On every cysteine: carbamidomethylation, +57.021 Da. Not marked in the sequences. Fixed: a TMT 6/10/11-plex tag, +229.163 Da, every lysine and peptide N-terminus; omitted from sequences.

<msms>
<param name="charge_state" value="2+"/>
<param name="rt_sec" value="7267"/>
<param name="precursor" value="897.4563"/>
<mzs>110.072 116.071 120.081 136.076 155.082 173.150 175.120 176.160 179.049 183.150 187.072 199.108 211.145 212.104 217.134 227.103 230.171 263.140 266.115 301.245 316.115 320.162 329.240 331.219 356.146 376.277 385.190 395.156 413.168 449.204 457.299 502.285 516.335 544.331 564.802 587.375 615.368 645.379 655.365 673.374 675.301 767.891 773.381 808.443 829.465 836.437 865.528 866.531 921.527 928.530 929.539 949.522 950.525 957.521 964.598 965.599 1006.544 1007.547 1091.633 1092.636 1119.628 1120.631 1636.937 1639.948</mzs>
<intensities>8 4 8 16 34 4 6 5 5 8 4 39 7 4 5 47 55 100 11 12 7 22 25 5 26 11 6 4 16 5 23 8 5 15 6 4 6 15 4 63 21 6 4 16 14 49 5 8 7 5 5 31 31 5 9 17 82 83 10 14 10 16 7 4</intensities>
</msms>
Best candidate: VQSEYLGIPEEGPF - very high
Mods: only the fixed ones
Chemical formula: C80[13C]4H125N16[15N]O26
Calculated monoisotopic mass: 1792.9086 Da
Mass error: -5.9 ppm
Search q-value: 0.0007
From protein: Adenosylhomocysteinase (SAH1, P39954)
Taxon: Saccharomyces cerevisiae
Measured neutral mass: 1792.898 Da
Specificity: one end was not made by the enzyme
Order not shown by the fragments: P9-E10, P13-F14
Fragment assignments: imm(F) = 120.081; imm(Y) = 136.076; internal GP = 155.082; internal IP-CO = 183.150; internal EG = 187.072; internal PE-CO = 199.108; internal IP = 211.145; internal PE = 227.103; tag ion = 230.171; y2+ = 263.140; a1+ = 301.245; internal EEG = 316.115; y3+ = 320.162; b1+ = 329.240; internal PEE = 356.146; internal PEEG = 413.168; y4+ = 449.204; b2+ = 457.299; a3+ = 516.335; b3+ = 544.331; a4+ = 645.379; b4-H2O+ = 655.365; b4+ = 673.374; y6+ = 675.301; a5+ = 808.443; b5+ = 836.437; a6+ = 921.527; b6+ = 949.522; b6+ 13C = 950.525; b7+ = 1006.544; b7+ 13C = 1007.547; a8+ = 1091.633; b8+ = 1119.628

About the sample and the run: The biological material was derived from Saccharomyces cerevisiae. Conditions of this sample: strain: BY4743 (diploid); material: isolated nuclei. The digestion used trypsin. The mass spectrometer was Q Exactive.